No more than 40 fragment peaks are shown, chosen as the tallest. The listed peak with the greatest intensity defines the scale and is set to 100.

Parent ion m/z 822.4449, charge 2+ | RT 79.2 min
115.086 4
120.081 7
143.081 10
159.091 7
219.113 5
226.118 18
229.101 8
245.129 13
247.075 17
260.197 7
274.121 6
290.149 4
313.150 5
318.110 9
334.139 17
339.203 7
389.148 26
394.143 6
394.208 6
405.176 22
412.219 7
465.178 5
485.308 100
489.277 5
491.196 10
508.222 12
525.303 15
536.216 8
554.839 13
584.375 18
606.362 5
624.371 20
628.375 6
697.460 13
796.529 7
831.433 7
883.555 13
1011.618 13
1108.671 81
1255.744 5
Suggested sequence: AAMDFPGASVIVPQLK
Assignment confidence: confident
Close rivals: n/a
Explained intensity: 81% | Cleavages seen: 11 of 15 | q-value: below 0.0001 | From protein: Aminomethyltransferase, mitochondrial (AMT, P25285) | Observed mass: 1642.875 Da | Order not fixed by the main ion series: G7-A8, P13-Q14, L15-K16
Assigned peaks:
a2: 115.086
immonium F: 120.081
b2: 143.081
int. PQ: 226.118
int. FP: 245.129
int. MD: 247.075
y2: 260.197
b3: 274.121
int. PGAS: 313.150
int. AMD: 318.110
int. PQL: 339.203
b4: 389.148
int. MDF: 394.143
int. PGASV: 412.219
int. AMDF: 465.178
y4: 485.308
int. MDFP: 491.196
a5: 508.222
int. PGASVI: 525.303
b5: 536.216
y11++: 554.839
y5: 584.375
y12++: 628.375
y6: 697.460
y7: 796.529
y8: 883.555
y10: 1011.618
y11: 1108.671
y12: 1255.744

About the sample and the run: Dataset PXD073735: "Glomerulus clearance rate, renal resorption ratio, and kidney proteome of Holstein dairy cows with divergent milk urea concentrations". organism=Bos taurus. Enzyme used for proteolysis: trypsin. Data were collected on Q Exactive HF.